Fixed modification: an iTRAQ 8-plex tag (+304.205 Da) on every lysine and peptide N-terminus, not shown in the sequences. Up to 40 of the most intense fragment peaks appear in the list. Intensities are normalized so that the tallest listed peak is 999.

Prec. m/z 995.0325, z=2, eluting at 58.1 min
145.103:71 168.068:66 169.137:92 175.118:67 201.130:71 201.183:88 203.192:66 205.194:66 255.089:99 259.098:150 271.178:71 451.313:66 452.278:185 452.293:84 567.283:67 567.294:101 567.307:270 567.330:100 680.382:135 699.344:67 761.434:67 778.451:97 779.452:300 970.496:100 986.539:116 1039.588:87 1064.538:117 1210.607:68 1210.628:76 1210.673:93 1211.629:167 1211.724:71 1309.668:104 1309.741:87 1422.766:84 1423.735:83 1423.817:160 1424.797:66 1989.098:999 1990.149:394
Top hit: FDLVGNNFPVFFIR
Confidence: 99%
Modifications: only the fixed ones; Precursor mass error: -16.2 ppm; Bonds covered: 7 of 13; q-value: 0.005; Termini: one end was not made by the enzyme
Peaks accounted for: 779.452 = b4; 567.307 = b2; 452.278 = b1; 1211.629 = b8; 680.382 = b3; 986.539 = parent-NH3++; 778.451 = y6; 1039.588 = y8; 1422.766 = y12; 1210.628 = y10; 271.178 = y2-NH3; 175.118 = y1; 761.434 = y6-NH3

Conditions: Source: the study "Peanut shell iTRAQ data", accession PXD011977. organism=Arachis hypogaea. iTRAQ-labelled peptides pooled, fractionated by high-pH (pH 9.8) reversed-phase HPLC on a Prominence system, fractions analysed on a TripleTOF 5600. Conditions of this sample: run type: fraction series; material: shell; extract: high-pH reversed-phase peptide fraction; itraq channels: mixed treatment conditions. For digestion, trypsin was used. The instrument was TripleTOF 5600.